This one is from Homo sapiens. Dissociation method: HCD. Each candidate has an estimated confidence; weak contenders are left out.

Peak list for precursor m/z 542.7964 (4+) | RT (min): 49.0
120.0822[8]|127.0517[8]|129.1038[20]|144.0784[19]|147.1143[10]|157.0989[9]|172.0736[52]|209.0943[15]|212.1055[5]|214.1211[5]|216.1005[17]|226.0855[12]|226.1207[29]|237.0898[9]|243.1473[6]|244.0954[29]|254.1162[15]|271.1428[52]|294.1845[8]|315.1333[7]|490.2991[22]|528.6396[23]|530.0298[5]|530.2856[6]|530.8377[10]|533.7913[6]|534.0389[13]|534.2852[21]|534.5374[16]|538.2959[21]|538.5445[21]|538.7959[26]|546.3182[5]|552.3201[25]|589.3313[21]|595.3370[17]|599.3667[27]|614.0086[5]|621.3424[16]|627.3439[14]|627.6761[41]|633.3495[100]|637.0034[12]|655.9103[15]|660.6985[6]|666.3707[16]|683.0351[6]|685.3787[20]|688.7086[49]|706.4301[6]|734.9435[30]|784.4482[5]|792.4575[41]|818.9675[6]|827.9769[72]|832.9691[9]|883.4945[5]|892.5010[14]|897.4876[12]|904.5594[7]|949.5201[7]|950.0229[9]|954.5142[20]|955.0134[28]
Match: NGVNEADGTIHRPISVTLFK [confident, 99%]
Mods: none; Calculated monoisotopic mass: 2167.1386 Da; Mass error: +8.3 ppm; Explained intensity: 68%; Source protein: Spermatogenesis-associated protein 1 (SPATA1, Q5VX52); Position in protein: 160-179; Taxon: Homo sapiens; Observed mass: 2167.156 Da; Residues whose order the peaks leave open: P13-L18
Identified fragments: 633.3495 -> y17+++, 827.9769 -> y15++, 172.0736 -> b2+, 271.1428 -> b3+, 792.4575 -> y14++, 734.9435 -> y13++, 244.0954 -> internal NE, 599.3667 -> y10++, 538.7959 -> prec-NH3++++ M+1, 552.3201 -> y15+++, 528.6396 -> y14+++, 490.2991 -> y13+++, 538.5445 -> prec-NH3++++, 538.2959 -> prec-H2O++++, 685.3787 -> y19+++, 129.1038 -> y1-H2O+, 144.0784 -> a2+, 595.3370 -> y16+++, 216.1005 -> internal NE-CO, 666.3707 -> y18+++, 254.1162 -> b3-NH3+, 655.9103 -> y11++, 892.5010 -> y16++, 226.0855 -> internal NE-H2O, 530.8377 -> y9++, 147.1143 -> y1+, 950.0229 -> y17++ M+1, 157.0989 -> internal GV, 120.0822 -> Imm-F, 294.1845 -> y2+, 904.5594 -> y8+, 315.1333 -> internal NEA, 949.5201 -> y17++, 818.9675 -> y15-H2O++, 706.4301 -> y12++, 243.1473 -> a3+, 214.1211 -> internal VN, 883.4945 -> y16-H2O++